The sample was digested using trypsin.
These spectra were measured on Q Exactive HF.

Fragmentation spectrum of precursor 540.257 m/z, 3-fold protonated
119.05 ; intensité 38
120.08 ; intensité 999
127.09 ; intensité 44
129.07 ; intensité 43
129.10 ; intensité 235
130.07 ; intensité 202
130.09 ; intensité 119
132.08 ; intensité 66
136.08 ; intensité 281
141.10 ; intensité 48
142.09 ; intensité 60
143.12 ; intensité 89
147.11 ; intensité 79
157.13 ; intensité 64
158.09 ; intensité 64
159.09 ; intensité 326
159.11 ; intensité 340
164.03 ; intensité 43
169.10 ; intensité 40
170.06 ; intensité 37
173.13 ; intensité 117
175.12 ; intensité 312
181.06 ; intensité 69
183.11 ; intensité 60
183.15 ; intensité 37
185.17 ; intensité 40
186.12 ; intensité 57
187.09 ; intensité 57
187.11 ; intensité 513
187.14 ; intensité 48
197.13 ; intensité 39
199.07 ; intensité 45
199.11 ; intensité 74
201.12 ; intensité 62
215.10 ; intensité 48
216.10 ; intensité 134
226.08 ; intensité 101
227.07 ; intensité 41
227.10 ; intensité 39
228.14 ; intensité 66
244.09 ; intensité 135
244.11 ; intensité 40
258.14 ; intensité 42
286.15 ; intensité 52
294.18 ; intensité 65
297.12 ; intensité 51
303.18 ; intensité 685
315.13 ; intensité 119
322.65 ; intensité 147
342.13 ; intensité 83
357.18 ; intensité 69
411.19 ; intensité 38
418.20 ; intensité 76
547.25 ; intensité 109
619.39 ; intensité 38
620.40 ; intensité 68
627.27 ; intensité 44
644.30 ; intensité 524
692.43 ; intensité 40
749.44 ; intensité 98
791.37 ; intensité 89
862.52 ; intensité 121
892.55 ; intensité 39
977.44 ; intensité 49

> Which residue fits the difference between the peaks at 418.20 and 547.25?
Observed difference: 129.05. Matching residue: glutamate (E). Residue mass: 129.04.

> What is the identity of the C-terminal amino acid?
R (arginine).

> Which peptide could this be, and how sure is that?
DVINEAWFPEDQR
Assignment confidence: 0.99

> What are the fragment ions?
175.12	y1
303.18	y2
418.20	y3
547.25	y4
644.30	y5
322.65	y5++
791.37	y6
977.44	y7
215.10	b2
158.09	y1-NH3
286.15	y2-NH3
627.27	y5-NH3
187.11	a2
199.11	int. PE-CO
216.10	int. NE-CO
226.08	int. NE-H2O
227.10	int. PE
228.14	int. IN
244.09	int. NE
297.12	int. NEA-H2O
315.13	int. NEA
342.13	int. PED
357.18	int. INE
120.08	imm(F)
159.09	imm(W)

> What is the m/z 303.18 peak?
m/z 303.18, ion y2, the last 2 residues (QR), charge 1+.

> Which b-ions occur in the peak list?
b2.

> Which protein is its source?
Proprotein convertase subtilisin/kexin type 9 (PCSK9, Q8NBP7), residues 422 to 434.

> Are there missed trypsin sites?
No.